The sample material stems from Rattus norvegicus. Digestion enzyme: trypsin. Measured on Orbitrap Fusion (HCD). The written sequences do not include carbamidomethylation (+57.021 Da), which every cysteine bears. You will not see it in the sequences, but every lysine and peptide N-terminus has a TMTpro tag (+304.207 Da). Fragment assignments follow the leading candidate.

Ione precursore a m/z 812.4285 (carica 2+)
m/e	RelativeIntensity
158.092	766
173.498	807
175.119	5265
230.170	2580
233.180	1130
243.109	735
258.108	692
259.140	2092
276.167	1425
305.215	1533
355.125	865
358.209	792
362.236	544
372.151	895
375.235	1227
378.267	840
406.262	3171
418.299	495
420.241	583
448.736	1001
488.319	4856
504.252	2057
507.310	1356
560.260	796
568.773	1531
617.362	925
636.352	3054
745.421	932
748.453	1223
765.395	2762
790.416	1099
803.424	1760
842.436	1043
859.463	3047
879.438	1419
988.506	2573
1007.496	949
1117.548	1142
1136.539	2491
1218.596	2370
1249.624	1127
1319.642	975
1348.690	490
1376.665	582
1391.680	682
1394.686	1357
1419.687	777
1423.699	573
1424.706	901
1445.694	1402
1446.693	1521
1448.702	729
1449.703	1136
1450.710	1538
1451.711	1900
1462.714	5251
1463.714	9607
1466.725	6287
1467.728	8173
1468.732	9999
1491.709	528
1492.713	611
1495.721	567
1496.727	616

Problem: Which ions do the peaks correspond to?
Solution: y1 at 175.12 | y2 at 276.17 | y3 at 375.24 | y4 at 488.32 | y5 at 617.36 | y6 at 745.42 | y7 at 859.46 | y8 at 988.51 | y9 at 1117.55 | y10 at 1218.60 | b1 at 406.26 | b2 at 507.31 | b3 at 636.35 | b4 at 765.40 | b5 at 879.44 | b6 at 1007.50 | b7 at 1136.54 | b8 at 1249.62 | b9 at 1348.69 | y1-NH3 at 158.09 | y2-NH3 at 259.14 | y3-NH3 at 358.21 | y7-NH3 at 842.44 | a1 at 378.27 | prec-H2O++ at 803.42 | int. ENQ at 372.15 | cleaved tag at 305.22

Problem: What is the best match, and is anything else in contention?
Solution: TTEENQELVTR - high, 99%

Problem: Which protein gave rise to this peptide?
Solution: Autophagy-related protein 16-1 (Atg16l1, A0A0G2K9U6), residues 183 to 193 (shared; other genes: 1).

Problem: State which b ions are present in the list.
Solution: b1, b2, b3, b4, b5, b6, b7, b8 and b9.

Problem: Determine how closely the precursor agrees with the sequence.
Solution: Calculated m/z 812.4291 implies an error of -0.7 ppm.